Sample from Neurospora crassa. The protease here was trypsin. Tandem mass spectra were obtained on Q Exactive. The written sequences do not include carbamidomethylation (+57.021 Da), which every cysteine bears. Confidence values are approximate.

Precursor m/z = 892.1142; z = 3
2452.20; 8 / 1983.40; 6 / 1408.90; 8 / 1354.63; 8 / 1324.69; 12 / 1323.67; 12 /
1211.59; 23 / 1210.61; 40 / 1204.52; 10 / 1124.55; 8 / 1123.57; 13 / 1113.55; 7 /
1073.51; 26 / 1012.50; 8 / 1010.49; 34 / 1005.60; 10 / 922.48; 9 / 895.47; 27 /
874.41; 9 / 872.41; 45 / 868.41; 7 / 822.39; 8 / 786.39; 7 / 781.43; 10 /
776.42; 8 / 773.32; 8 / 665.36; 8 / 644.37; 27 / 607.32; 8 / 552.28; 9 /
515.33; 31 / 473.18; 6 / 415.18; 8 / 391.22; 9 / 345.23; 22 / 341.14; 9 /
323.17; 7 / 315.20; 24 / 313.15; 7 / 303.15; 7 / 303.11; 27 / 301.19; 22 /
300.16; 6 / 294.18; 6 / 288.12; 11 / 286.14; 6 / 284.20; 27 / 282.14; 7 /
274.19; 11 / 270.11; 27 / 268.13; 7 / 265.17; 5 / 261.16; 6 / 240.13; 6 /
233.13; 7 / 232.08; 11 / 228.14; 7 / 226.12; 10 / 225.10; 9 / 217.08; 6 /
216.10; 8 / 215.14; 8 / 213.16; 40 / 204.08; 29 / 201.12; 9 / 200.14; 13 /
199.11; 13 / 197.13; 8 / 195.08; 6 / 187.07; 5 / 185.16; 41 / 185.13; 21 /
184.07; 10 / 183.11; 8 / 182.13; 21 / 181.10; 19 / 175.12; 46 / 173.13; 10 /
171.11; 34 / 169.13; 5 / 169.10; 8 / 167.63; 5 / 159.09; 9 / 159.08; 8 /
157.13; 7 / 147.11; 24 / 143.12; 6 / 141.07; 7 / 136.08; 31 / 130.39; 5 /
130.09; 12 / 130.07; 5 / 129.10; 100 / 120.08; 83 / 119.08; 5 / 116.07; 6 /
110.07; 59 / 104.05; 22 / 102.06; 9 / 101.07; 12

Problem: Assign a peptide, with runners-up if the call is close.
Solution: KATPTSEAATDMFLSLDNHEAVAVR
Confidence in the match: 99%
Close rivals: none

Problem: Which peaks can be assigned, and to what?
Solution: Imm-F 120.08, Imm-H 110.07, y1+ 175.12, y11+ 1210.61, y9+ 1010.49, y5+ 515.33, y8+ 895.47, y6+ 644.37, int(SEA-H2O) 270.11, b11+ 1073.51, Imm-M 104.05, b3+ 301.19, y3+ 345.23, b2-H2O+ 182.13, b2+ 200.14, y10+ 1123.57, int(SEA) 288.12, y2+ 274.19, y7+ 781.43, y7++ 391.22, Imm-E 102.06, b2-NH3+ 183.11, int(PTSE) 415.18, b8+ 786.39, int(TPT-H2O) 282.14, int(PTS-H2O) 268.13, int(PTS) 286.14, int(TPT) 300.16

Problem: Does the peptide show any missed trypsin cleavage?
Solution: Uncut after K1; total 1.

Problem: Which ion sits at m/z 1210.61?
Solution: The peak at m/z 1210.61 comes from y11+, that is, the last 11 residues (SLDNHEAVAVR), charge 1+.